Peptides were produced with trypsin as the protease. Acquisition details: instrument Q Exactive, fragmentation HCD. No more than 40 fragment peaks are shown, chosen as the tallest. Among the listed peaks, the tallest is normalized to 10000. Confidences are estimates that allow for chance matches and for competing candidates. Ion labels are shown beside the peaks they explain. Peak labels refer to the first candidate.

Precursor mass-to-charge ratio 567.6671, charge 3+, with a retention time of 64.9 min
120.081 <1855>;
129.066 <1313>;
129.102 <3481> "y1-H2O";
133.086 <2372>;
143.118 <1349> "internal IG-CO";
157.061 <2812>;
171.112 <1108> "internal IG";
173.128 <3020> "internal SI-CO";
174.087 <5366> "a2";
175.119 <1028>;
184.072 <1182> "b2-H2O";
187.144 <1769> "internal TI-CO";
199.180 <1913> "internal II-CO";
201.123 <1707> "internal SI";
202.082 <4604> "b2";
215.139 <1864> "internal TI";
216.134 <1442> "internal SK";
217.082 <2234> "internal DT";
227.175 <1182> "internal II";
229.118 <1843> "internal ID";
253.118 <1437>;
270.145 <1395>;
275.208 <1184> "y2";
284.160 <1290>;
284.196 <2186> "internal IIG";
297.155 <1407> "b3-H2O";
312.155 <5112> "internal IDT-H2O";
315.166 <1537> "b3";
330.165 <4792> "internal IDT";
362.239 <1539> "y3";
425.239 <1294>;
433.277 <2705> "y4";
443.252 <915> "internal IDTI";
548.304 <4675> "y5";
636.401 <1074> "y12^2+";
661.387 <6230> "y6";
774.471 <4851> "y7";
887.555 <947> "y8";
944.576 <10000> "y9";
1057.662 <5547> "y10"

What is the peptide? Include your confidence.
NSIDTIIGLILDASKK
Posterior probability: 0.99
Also possible: n/a